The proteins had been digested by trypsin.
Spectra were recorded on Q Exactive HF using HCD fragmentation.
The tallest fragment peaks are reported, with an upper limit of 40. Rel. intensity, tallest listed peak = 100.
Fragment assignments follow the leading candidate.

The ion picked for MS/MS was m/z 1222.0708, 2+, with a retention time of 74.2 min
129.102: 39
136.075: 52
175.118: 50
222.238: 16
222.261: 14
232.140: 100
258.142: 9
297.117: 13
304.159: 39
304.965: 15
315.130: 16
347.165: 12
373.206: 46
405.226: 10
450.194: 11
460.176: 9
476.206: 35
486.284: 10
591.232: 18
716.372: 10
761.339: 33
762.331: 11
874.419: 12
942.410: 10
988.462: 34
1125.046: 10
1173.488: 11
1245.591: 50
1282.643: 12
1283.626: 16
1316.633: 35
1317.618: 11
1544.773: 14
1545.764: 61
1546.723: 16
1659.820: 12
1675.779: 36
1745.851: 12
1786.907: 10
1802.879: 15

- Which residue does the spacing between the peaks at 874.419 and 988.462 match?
  Between the peaks lies a gap of 114.043, matching asparagine (N), for which the residue mass is 114.043.

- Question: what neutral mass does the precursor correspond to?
  Multiplying (m/z − 1.00728) by 2 gives a neutral mass of 2442.127 Da.

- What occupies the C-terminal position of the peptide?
  Arginine [R].

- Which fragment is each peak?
  232.14 is y2+; 136.08 is immonium Y; 175.12 is y1+; 1245.59 is y12+; 1316.63 is y13+; 476.21 is y4+; 988.46 is y9+; 761.34 is y7+; 591.23 is y5+; 315.13 is b3+; 1802.88 is y18+; 297.12 is b3-H2O+; 1745.85 is y17+; 347.17 is y3+; 874.42 is y8+; 258.14 is internal GSL; 460.18 is b4-H2O+

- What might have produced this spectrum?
  EANYYGSLTQAGTVNLGLDEN[Deamidated]GR - secure, 99%

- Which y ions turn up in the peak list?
  y1, y2, y3, y4, y5, y7, y8, y9, y12, y13, y17 and y18.

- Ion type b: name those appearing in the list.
  b3.

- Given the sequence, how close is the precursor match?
  Using the theoretical m/z of 1222.0722, one obtains an error of -1.2 ppm.